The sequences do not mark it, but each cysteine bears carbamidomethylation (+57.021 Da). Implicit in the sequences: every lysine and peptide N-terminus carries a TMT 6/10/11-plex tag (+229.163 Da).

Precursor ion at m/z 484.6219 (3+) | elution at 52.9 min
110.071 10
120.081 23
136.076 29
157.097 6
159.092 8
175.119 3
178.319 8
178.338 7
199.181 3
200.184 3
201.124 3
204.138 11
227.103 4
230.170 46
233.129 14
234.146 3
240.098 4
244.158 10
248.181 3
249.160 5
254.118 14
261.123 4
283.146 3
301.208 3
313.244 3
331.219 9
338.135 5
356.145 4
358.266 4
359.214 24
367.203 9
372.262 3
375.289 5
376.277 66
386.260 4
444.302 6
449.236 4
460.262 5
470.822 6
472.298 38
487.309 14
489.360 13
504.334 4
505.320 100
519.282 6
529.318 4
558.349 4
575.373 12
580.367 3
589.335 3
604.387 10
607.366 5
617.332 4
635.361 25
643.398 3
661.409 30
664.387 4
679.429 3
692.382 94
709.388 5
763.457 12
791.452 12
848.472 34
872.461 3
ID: ELYGVGVEK, high
Modified residues: only the fixed ones; Bonds covered: 8 of 8; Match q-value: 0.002; Protein match: Replication factor C subunit 3 (RFC3, P40938); Species: Homo sapiens; Measured neutral mass: 1450.844 Da
Annotated peaks:
110.071 10 ?
120.081 23 ?
136.076 29 immonium Y
157.097 6 internal GV
159.092 8 ?
175.119 3 ?
178.319 8 ?
178.338 7 ?
199.181 3 ?
200.184 3 ?
201.124 3 ?
204.138 11 ?
227.103 4 ?
230.170 46 cleaved tag
233.129 14 ?
234.146 3 ?
240.098 4 ?
244.158 10 y2-H2O++
248.181 3 ?
249.160 5 ?
254.118 14 ?
261.123 4 ?
283.146 3 ?
301.208 3 ?
313.244 3 ?
331.219 9 a1
338.135 5 ?
356.145 4 ?
358.266 4 y1-H2O
359.214 24 b1
367.203 9 ?
372.262 3 ?
375.289 5 ?
376.277 66 y1
386.260 4 ?
444.302 6 a2
449.236 4 ?
460.262 5 ?
470.822 6 ?
472.298 38 b2
487.309 14 y2-H2O
489.360 13 ?
504.334 4 ?
505.320 100 y2
519.282 6 ?
529.318 4 ?
558.349 4 ?
575.373 12 ?
580.367 3 ?
589.335 3 ?
604.387 10 y3
607.366 5 a3
617.332 4 ?
635.361 25 b3
643.398 3 y4-H2O
661.409 30 y4
664.387 4 a4
679.429 3 ?
692.382 94 b4
709.388 5 ?
763.457 12 a5
791.452 12 b5
848.472 34 b6
872.461 3 ?

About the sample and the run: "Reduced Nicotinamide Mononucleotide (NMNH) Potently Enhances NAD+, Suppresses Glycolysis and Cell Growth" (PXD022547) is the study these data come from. The sample material stems from Homo sapiens. Sample conditions: material: cultured cells. The proteins were cleaved with trypsin. For these measurements the instrument was Orbitrap Fusion Lumos and fragmentation was done by HCD.